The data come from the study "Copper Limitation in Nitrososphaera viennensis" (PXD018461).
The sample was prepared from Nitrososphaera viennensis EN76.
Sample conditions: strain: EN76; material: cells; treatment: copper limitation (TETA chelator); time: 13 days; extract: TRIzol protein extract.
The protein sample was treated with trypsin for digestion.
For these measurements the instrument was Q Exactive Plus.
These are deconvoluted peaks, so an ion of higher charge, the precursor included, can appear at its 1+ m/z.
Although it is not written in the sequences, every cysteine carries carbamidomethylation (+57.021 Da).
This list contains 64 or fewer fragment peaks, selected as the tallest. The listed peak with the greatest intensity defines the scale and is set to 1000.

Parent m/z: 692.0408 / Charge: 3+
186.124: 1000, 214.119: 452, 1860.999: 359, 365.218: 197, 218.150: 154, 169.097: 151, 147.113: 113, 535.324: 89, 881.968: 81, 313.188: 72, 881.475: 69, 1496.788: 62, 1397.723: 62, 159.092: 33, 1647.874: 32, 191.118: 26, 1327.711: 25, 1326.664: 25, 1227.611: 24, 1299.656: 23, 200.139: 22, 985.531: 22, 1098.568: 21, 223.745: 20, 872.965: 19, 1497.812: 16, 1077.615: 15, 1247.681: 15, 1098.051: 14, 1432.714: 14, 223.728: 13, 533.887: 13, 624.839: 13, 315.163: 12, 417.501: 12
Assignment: NVVNTWLNVRDLDAVFAK
Conf.: highly likely
Next best: none
Modifications: none
Molecular formula: C94H148N26O27
Mass error: -0.1 ppm
Bonds covered: 8 of 17
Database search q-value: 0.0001
Measured neutral mass: 2073.101 Da
Order not shown by the fragments: N1-V2, T5-L7, N8-D13, A14-V15
Marked peaks: 147.113 (y1 +K), 218.150 (y2 +A), 365.218 (y3 +F), 535.324 (y5 +AV), 1247.681 (y11), 1647.874 (y14 +TWL), 881.475 (y15(2+) +N), 1860.999 (y16 +V), 214.119 (b2 +NV), 313.188 (b3 +V), 200.139 (y2-18), 186.124 (a2), 159.092 (immonium W)